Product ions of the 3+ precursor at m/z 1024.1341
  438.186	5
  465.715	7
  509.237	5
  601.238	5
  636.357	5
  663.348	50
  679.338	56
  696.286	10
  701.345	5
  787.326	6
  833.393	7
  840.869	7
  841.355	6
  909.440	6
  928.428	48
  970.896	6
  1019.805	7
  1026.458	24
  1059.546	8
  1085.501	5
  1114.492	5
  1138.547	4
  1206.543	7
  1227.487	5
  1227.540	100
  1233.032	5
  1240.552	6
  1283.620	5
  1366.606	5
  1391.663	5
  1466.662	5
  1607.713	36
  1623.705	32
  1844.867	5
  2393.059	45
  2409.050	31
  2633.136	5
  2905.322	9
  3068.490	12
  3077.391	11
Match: GLP(ox)GPP(ox)GAPGPQGFQGPP(ox)GEP(ox)GEP(ox)GGSGPMGPR (confidence 0.15) / GLP(ox)GPPGAP(ox)GPQGFQGPP(ox)GEP(ox)GEP(ox)GGSGPMGPR (confidence 0.10) / GLPGPP(ox)GAP(ox)GPQGFQGPP(ox)GEP(ox)GEP(ox)GGSGPMGPR (confidence 0.10)
Same sequence; the site is what is uncertain.
Peak labels for the first candidate: 509.237 = int. P(ox)GPP(ox)GA, 679.338 = b(8), 701.345 = y(7), 840.869 = y(18)(2+), 928.428 = y(10), 1114.492 = y(12), 1227.540 = y(13), 1623.705 = y(17), 2633.136 = y(28)

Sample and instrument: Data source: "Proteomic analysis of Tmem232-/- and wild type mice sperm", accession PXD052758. Source species: Mus musculus. Sample conditions: material: sperm from caudal epididymis; time: 8 weeks old; multiplexed genotypes: Tmem232 knockout and wild type. Digestion was done with trypsin. Spectrometer: timsTOF Pro. Fragments with a clear isotope pattern were recalculated as singly charged ions.